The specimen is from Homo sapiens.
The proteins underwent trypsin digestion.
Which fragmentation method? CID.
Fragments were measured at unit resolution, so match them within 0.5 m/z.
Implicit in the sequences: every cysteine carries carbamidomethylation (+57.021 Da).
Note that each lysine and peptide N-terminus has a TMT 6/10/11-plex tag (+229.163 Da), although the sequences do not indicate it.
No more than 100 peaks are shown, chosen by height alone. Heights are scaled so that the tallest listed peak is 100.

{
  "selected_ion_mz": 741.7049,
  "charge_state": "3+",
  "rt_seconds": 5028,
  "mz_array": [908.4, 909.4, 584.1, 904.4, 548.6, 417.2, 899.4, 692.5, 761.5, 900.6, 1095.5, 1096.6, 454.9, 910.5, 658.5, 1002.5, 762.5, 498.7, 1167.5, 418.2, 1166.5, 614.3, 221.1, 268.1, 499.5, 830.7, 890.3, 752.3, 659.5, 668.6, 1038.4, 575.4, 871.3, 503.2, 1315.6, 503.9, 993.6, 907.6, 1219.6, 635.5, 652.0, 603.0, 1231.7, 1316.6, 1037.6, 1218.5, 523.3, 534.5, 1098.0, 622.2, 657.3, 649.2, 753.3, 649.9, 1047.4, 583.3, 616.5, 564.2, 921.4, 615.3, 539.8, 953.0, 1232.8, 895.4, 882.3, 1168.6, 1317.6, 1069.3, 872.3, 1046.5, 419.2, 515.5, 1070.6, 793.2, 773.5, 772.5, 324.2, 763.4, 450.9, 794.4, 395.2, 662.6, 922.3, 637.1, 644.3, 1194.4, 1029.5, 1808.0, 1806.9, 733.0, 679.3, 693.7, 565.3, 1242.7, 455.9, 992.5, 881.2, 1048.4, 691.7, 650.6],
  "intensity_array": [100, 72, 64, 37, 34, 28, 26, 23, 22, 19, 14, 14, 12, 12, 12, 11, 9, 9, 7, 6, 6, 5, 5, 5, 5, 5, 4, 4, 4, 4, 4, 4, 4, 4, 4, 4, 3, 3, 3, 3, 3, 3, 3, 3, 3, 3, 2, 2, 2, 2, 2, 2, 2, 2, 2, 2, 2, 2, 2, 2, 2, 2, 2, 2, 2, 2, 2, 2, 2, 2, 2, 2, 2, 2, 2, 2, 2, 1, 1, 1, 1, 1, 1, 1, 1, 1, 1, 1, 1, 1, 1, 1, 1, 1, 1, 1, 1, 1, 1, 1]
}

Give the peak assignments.
221.1 y2, 417.2 y4, 418.2 y4 isotope, 454.9 b6++, 564.2 y5, 565.3 y5 isotope, 614.3 b4, 615.3 b4 isotope, 616.5 b9++, 652.0 b10++, 658.5 y12++, 761.5 b5, 762.5 b5 isotope, 904.4 b14++ or y8-NH3, 908.4 b6, 909.4 b6 isotope, 921.4 y8, 922.3 y8 isotope, 992.5 y9, 1037.6 b17++, 1218.5 y11, 1231.7 b9, 1232.8 b9 isotope, 1315.6 y12, 1316.6 y12 isotope, 1806.9 b14, 1808.0 b14 isotope

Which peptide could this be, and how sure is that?
AVDVFFPPEAQNDFPVAM
Confidence in the match: confident

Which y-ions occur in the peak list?
y2, y4, y5, y8, y9, y11 and y12.

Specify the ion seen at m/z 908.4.
The peak at m/z 908.4 is the ion b6, which here means the first 6 residues (AVDVFF), charge 1+.

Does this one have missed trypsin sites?
There are none.

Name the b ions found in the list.
b4, b5, b6, b9, b10, b14 and b17.